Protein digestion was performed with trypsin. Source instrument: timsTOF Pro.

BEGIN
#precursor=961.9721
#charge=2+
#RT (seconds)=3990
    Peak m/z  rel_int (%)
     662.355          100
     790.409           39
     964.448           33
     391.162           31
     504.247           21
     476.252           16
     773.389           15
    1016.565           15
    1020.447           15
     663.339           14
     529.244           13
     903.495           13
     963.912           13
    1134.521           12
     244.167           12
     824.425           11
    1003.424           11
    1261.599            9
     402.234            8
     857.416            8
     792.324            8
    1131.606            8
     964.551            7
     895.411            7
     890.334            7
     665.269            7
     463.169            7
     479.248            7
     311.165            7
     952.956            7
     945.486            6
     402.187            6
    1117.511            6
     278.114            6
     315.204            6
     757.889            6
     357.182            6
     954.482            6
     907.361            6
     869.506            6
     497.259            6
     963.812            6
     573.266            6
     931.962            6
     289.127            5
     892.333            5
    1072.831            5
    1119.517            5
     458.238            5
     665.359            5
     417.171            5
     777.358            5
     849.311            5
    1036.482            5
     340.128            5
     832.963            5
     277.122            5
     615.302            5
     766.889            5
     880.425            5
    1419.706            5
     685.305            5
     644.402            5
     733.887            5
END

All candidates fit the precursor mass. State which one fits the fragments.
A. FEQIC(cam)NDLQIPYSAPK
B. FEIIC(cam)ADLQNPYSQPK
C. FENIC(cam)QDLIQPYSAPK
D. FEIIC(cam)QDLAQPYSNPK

Result: C, FENIC(cam)QDLIQPYSAPK.

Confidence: secure
Annotated peaks: 244.167 (y2 +PK) | 315.204 (y3 +A) | 402.234 (y4 +S) | 662.355 (y6 +PY) | 790.409 (y7 +Q) | 903.495 (y8 +I) | 1016.565 (y9 +L) | 1131.606 (y10 +D) | 1419.706 (y12 +C(cam)Q) | 766.889 (y13^2 +I) | 277.122 (b2 +FE) | 391.162 (b3 +N) | 504.247 (b4 +I) | 792.324 (b6 +C(cam)Q) | 907.361 (b7 +D) | 1020.447 (b8 +L) | 1261.599 (b10 +IQ) | 773.389 (y7-NH3) | 757.889 (y13-H2O^2) | 890.334 (b7-NH3) | 1003.424 (b8-NH3) | 476.252 (a4) | 952.956 (precursor-H2O^2)